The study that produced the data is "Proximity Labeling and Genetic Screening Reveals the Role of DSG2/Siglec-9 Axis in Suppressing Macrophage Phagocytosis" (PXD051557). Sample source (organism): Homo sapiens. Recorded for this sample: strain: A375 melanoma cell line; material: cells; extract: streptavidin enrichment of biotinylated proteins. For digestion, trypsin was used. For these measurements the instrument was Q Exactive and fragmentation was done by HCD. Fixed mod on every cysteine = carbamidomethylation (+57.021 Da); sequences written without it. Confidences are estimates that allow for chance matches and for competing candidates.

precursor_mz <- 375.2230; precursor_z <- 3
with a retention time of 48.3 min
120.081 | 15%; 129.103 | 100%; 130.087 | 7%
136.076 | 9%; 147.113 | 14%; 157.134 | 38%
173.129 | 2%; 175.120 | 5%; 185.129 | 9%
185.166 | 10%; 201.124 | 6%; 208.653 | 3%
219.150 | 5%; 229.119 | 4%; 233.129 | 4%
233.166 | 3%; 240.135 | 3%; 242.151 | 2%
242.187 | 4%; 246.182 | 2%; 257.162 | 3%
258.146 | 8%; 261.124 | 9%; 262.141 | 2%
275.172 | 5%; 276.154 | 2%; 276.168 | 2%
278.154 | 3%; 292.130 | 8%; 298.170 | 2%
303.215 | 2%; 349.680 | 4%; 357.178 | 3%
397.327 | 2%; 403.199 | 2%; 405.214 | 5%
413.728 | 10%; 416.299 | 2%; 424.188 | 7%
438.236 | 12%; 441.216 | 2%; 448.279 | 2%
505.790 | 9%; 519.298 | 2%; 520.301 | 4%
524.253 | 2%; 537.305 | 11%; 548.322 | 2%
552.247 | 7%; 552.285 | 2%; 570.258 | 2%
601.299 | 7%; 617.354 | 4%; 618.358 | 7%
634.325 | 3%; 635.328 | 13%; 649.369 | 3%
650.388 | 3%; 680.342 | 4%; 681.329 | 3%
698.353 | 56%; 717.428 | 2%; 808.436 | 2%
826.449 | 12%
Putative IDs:
1. LAIKPYYQK [99%]
PTMs: none
Chemical formula: C55H86N12O13
Explained intensity: 71%
Backbone bonds with an ion: 8 of 8
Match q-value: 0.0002
From protein: Splicing factor, arginine/serine-rich 19 (SCAF1, Q9H7N4)
Position in protein: 1223-1231
Observed mass: 1122.647 Da
Residues the ladder does not order: none
Marked peaks:
120.081 | 15% <unknown>; 129.103 | 100% <y1-H2O>; 130.087 | 7% <y1-NH3>
136.076 | 9% <immonium Y>; 147.113 | 14% <y1>; 157.134 | 38% <a2>
173.129 | 2% <unknown>; 175.120 | 5% <unknown>; 185.129 | 9% <b2>
185.166 | 10% <unknown>; 201.124 | 6% <unknown>; 208.653 | 3% <unknown>
219.150 | 5% <unknown>; 229.119 | 4% <unknown>; 233.129 | 4% <internal-PY-CO>
233.166 | 3% <unknown>; 240.135 | 3% <unknown>; 242.151 | 2% <unknown>
242.187 | 4% <internal-IK>; 246.182 | 2% <unknown>; 257.162 | 3% <y2-H2O>
258.146 | 8% <y2-NH3>; 261.124 | 9% <internal-PY>; 262.141 | 2% <unknown>
275.172 | 5% <y2>; 276.154 | 2% <y6^3>; 276.168 | 2% <unknown>
278.154 | 3% <unknown>; 292.130 | 8% <internal-YQ>; 298.170 | 2% <unknown>
303.215 | 2% <unknown>; 349.680 | 4% <y5^2>; 357.178 | 3% <unknown>
397.327 | 2% <unknown>; 403.199 | 2% <unknown>; 405.214 | 5% <y6-NH3^2>
413.728 | 10% <y6^2>; 416.299 | 2% <unknown>; 424.188 | 7% <internal-PYY>
438.236 | 12% <y3>; 441.216 | 2% <unknown>; 448.279 | 2% <unknown>
505.790 | 9% <y8^2>; 519.298 | 2% <unknown>; 520.301 | 4% <unknown>
524.253 | 2% <unknown>; 537.305 | 11% <unknown>; 548.322 | 2% <unknown>
552.247 | 7% <internal-PYYQ>; 552.285 | 2% <internal-KPYY>; 570.258 | 2% <unknown>
601.299 | 7% <y4>; 617.354 | 4% <unknown>; 618.358 | 7% <unknown>
634.325 | 3% <unknown>; 635.328 | 13% <unknown>; 649.369 | 3% <unknown>
650.388 | 3% <unknown>; 680.342 | 4% <unknown>; 681.329 | 3% <y5-NH3>
698.353 | 56% <y5>; 717.428 | 2% <unknown>; 808.436 | 2% <unknown>
826.449 | 12% <y6>